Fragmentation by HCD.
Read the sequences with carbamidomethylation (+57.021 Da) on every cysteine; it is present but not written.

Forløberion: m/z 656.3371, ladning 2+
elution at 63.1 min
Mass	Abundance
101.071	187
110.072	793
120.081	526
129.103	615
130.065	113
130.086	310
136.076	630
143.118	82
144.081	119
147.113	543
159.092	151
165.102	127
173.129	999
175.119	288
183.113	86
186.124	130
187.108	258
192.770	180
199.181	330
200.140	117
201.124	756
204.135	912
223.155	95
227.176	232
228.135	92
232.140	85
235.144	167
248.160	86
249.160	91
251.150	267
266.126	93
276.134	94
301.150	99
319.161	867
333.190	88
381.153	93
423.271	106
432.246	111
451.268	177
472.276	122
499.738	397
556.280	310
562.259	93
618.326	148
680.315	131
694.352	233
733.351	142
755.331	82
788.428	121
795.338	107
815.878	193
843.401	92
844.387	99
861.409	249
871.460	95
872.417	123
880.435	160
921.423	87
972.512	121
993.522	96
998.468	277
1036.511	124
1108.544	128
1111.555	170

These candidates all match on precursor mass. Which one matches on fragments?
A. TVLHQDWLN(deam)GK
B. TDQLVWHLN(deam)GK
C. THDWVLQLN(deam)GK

Final answer: A, TVLHQDWLN(deam)GK.

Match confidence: 0.99
Assignments:
147.113	y1
204.135	y2
319.161	y3
432.246	y4
618.326	y5
733.351	y6
861.409	y7
998.468	y8
499.738	y8²⁺
1111.555	y9
556.280	y9²⁺
201.124	b2
451.268	b4
694.352	b6
880.435	b7
993.522	b8
1108.544	b9
129.103	y1-H2O
130.086	y1-NH3
186.124	y2-H2O
187.108	y2-NH3
301.150	y5-NH3²⁺
843.401	y7-H2O
844.387	y7-NH3
183.113	b2-H2O
173.129	a2
423.271	a4
223.155	LH-CO internal
251.150	LH internal
266.126	HQ internal
381.153	HQD internal
101.071	immonium Q
110.072	immonium H
159.092	immonium W